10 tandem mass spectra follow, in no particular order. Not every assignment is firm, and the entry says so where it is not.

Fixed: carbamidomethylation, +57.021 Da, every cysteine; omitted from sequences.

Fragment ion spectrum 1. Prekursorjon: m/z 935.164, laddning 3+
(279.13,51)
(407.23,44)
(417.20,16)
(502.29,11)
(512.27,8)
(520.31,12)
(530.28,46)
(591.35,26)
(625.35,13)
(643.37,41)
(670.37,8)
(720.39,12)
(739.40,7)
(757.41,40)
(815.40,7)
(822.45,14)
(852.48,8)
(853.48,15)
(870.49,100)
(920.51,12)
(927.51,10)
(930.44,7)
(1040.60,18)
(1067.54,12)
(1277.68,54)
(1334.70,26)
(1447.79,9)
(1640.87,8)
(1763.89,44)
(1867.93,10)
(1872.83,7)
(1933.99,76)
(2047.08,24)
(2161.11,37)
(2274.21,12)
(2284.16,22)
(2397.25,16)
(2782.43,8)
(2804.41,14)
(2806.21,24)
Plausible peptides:
* SITDIINIGIGGSDLGPLM[Oxidation]VTEALKPY, 99%
Calculated monoisotopic mass: 2802.4725 Da | Intensity explained: 87% | Bonds covered: 17 of 26
Assigned peaks: 279.13 y2+; 407.23 y3+; 417.20 b4+; 502.29 a5+; 512.27 b5-H2O+; 520.31 y4+; 530.28 b5+; 591.35 y5+; 625.35 b6-H2O+; 643.37 b6+; 720.39 y6+; 739.40 b7-H2O+; 757.41 b7+; 852.48 b8-H2O+; 870.49 b8+; 920.51 y8+; 927.51 b9+; 1040.60 b10+; 1067.54 y9+; 1277.68 y11+; 1334.70 y12+; 1447.79 y13+; 1763.89 y17+; 1933.99 y19+; 2047.08 y20+; 2161.11 y21+; 2274.21 y22+; 2284.16 b23+; 2397.25 b24+

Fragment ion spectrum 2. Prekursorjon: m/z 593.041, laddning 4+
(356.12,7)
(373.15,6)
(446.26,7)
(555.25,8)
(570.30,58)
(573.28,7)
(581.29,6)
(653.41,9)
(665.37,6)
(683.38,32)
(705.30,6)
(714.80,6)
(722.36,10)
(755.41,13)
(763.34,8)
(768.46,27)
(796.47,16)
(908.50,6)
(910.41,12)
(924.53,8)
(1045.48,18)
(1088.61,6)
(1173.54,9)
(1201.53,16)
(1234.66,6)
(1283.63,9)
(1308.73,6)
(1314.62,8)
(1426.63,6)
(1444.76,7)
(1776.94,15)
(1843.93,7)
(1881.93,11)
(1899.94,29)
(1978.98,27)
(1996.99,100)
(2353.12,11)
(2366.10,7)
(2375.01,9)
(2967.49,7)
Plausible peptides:
* WGEPGTNGQHAFYQLIHQGTK, 90%
Calculated monoisotopic mass: 2368.1349 Da | Intensity explained: 55% | Bonds covered: 7 of 20
Assigned peaks: 373.15 b3+; 555.25 internal-PGTNGQ; 570.30 y5+; 665.37 y6-H2O+; 683.38 y6+; 714.80 b13-NH3++; 796.47 y7+; 924.53 y8+; 1234.66 y10+; 1881.93 y17-H2O+; 1899.94 y17+; 1978.98 y18-H2O+; 1996.99 y18+

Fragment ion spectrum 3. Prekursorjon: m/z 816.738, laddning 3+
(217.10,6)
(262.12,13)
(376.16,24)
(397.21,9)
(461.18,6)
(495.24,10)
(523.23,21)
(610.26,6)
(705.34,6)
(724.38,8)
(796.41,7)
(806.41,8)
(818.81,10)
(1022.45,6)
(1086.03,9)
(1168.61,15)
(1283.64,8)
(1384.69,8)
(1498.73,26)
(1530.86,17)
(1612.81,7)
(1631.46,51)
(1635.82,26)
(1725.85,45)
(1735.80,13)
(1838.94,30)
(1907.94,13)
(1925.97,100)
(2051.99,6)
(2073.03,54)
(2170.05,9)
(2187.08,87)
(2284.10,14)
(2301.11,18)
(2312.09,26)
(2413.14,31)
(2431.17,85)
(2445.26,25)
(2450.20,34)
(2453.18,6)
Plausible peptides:
* FNNFSLNLNTN[Deamidated]HGHILVDYSK, 95%
Calculated monoisotopic mass: 2447.1870 Da | Intensity explained: 58% | Bonds covered: 13 of 20
Assigned peaks: 262.12 b2+; 376.16 b3+; 397.21 y3+; 495.24 a4+; 523.23 b4+; 610.26 b5+; 705.34 b6-H2O+; 724.38 y6+; 806.41 y14++; 1168.61 y10+; 1283.64 y11+; 1384.69 y12+; 1498.73 y13+; 1725.85 y15+; 1838.94 y16+; 1907.94 y17-H2O+; 1925.97 y17+; 2051.99 b18+; 2073.03 y18+; 2170.05 y19-NH3+; 2187.08 y19+; 2301.11 y20+

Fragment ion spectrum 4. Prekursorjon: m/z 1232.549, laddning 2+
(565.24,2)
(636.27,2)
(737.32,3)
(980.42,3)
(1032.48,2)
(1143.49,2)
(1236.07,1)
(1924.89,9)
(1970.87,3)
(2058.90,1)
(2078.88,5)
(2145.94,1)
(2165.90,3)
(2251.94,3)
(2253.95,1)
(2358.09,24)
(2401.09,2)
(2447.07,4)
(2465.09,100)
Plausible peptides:
* LVSSP[Oxidation]CCIVTSTYGWTANM[Oxidation]ER, 35%
Assigned peaks: 565.24 y4+; 636.27 y5+; 737.32 y6+; 980.42 y8+; 1032.48 b9+; 1143.49 y9+; 2251.94 y19+

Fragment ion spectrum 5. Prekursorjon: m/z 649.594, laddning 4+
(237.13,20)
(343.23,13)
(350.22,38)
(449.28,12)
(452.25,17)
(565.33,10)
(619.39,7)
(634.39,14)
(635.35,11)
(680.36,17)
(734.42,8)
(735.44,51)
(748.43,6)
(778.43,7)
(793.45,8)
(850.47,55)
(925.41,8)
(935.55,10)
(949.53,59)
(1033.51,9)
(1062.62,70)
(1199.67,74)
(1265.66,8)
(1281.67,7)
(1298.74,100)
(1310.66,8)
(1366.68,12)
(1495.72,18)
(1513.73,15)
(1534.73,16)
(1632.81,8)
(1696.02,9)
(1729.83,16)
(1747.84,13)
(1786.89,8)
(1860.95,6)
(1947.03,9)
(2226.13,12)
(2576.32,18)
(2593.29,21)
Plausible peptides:
* EIKPEM[Oxidation]IGHYLGEFSITYKPVK, 85%
Calculated monoisotopic mass: 2594.3454 Da | Intensity explained: 31% | Bonds covered: 6 of 21
Assigned peaks: 343.23 y3+; 634.39 y5+; 680.36 b6-CH4SO+; 735.44 y6+; 793.45 b7-CH4SO+; 850.47 b8-CH4SO+; 935.55 y8+; 1033.51 b9-H2O+; 1310.66 b11-NH3+; 1366.68 b12-H2O+; 1495.72 b13-H2O+; 1513.73 b13+; 1729.83 b15-H2O+; 1747.84 b15+

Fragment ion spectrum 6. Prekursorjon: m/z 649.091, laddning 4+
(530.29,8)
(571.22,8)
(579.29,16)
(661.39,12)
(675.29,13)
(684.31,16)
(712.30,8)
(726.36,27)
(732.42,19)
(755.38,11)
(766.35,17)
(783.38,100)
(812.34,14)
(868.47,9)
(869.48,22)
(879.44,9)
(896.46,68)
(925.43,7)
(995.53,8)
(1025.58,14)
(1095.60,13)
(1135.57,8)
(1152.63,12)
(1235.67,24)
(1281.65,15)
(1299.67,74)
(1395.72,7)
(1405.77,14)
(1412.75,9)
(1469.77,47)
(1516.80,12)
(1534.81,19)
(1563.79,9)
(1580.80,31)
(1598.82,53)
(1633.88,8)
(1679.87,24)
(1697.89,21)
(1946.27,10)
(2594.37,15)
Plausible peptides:
* VIHDNFGIVEGLM[Oxidation]T[Dehydrated]TVHAITATQK, 45%
* VIHDNFGIVEGLM[Oxidation]TT[Dehydrated]VHAITATQK, 45%
Assigned peaks for the leading candidate: 530.29 y5-H2O+; 579.29 b5+; 661.39 y6+; 726.36 b6+; 732.42 y7+; 755.38 a7+; 766.35 b7-NH3+; 783.38 b7+; 868.47 a8+; 869.48 y8+; 879.44 b8-NH3+; 896.46 b8+; 995.53 b9+; 1152.63 y11+; 1235.67 y12-CH4SO+; 1281.65 y12-H2O+; 1299.67 y12+; 1395.72 y13-NH3+; 1405.77 y14-CH4SO+; 1412.75 y13+; 1469.77 y14+; 1534.81 y15-CH4SO+; 1580.80 y15-H2O+; 1598.82 y15+; 1633.88 y16-CH4SO+; 1679.87 y16-H2O+; 1697.89 y16+

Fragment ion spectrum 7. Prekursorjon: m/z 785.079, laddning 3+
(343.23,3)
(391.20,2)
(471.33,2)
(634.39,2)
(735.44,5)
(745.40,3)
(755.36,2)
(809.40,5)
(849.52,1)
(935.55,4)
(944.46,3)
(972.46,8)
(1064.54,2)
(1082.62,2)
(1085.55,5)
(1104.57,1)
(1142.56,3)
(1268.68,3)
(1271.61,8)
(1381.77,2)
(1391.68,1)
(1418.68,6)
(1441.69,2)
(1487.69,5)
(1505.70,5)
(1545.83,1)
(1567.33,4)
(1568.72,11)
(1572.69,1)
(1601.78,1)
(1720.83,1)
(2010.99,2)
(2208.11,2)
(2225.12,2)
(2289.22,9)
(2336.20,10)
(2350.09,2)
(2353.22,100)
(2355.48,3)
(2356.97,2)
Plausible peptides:
* KPEM[Oxidation]IGHYLGEFSITYKPVK, 95%
Calculated monoisotopic mass: 2352.2188 Da | Intensity explained: 77% | Bonds covered: 13 of 19
Assigned peaks: 343.23 y3+; 471.33 y4+; 634.39 y5+; 735.44 y6+; 745.40 b7-CH4SO+; 809.40 b7+; 935.55 y8+; 944.46 a8+; 972.46 b8+; 1064.54 y18++; 1082.62 y9+; 1085.55 b9+; 1142.56 b10+; 1268.68 y11+; 1271.61 b11+; 1381.77 y12+; 1418.68 b12+; 1487.69 b13-H2O+; 1505.70 b13+; 1601.78 b14-NH3+; 2010.99 b17+; 2208.11 y19-NH3+; 2225.12 y19+; 2353.22 parent+

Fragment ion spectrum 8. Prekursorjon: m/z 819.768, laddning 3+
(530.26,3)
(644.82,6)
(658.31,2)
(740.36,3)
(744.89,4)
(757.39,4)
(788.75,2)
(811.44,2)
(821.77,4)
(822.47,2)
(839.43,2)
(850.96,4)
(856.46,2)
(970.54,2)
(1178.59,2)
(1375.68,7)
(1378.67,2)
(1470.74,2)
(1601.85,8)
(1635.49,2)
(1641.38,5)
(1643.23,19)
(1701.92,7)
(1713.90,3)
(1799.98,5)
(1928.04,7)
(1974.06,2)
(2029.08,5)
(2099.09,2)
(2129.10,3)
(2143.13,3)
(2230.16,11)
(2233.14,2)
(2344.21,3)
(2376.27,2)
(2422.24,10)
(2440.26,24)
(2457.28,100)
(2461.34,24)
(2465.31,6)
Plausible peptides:
* LNSNTQVVLLSATM[Oxidation]PSDVLEVT[Dehydrated]K, 25%
* LNSNTQVVLLSATM[Oxidation]PS[Dehydrated]DVLEVTK, 20%
* LNSNTQVVLLSAT[Dehydrated]M[Oxidation]PSDVLEVTK, 20%
* LNSNTQVVLLSATM[Oxidation]PSD[Dehydrated]VLEVTK, 10%
Assigned peaks for the leading candidate: 530.26 b5+; 644.82 y12++; 658.31 b6+; 740.36 b7-NH3+; 744.89 y14++; 757.39 b7+; 839.43 b8-NH3+; 850.96 y16++; 856.46 b8+; 1375.68 y13+; 1601.85 y15+; 1799.98 y17+; 1928.04 y18+; 2029.08 y19+; 2129.10 b20+; 2143.13 y20+; 2230.16 y21+; 2344.21 y22+; 2457.28 parent+

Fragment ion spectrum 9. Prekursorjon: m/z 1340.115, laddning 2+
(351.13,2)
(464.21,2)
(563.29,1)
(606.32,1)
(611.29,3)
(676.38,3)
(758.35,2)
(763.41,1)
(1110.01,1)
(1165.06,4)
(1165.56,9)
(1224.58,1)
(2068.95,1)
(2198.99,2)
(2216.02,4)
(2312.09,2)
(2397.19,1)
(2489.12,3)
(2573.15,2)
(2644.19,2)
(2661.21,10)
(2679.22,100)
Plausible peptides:
* HTGPGILSM[Oxidation]ANAGPNTNGSQFFICTA, 85%
Calculated monoisotopic mass: 2678.2217 Da | Intensity explained: 90% | Bonds covered: 8 of 25
Assigned peaks: 351.13 y3+; 464.21 y4+; 563.29 b6+; 611.29 y5+; 676.38 b7+; 758.35 y6+; 763.41 b8+; 1165.06 b23++; 1165.56 b23++ iso1; 2068.95 b21+; 2198.99 b22-NH3+; 2216.02 b22+; 2312.09 b23-NH3+; 2489.12 b24+; 2573.15 b25-NH3+; 2679.22 parent+

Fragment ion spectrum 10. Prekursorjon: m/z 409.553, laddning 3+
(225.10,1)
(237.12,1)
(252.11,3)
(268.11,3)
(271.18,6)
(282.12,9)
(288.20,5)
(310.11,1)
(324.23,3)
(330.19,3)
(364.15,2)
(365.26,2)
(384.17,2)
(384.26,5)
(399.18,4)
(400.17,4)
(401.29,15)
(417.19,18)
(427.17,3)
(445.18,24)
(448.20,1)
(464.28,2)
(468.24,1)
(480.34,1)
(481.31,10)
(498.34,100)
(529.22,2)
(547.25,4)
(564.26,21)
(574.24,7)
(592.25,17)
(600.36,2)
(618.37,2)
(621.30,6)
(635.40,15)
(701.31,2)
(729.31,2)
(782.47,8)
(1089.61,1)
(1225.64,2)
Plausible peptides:
* RCTSSHPIIR, 90%
Calculated monoisotopic mass: 1225.6350 Da | Intensity explained: 66% | Bonds covered: 4 of 9
Assigned peaks: 225.10 internal-SH; 271.18 y2-NH3+; 288.20 y2+; 324.23 internal-PII; 384.26 y3-NH3+; 401.29 y3+; 481.31 y4-NH3+; 498.34 y4+; 564.26 a5+; 574.24 b5-H2O+; 592.25 b5+; 618.37 y5-NH3+; 635.40 y5+; 701.31 a6+; 729.31 b6+

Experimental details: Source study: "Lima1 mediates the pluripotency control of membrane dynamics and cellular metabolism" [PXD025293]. Sample from Mus musculus. Enzyme used for proteolysis: trypsin. Measured on timsTOF Pro. These are deconvoluted peaks, so an ion of higher charge, the precursor included, can appear at its 1+ m/z.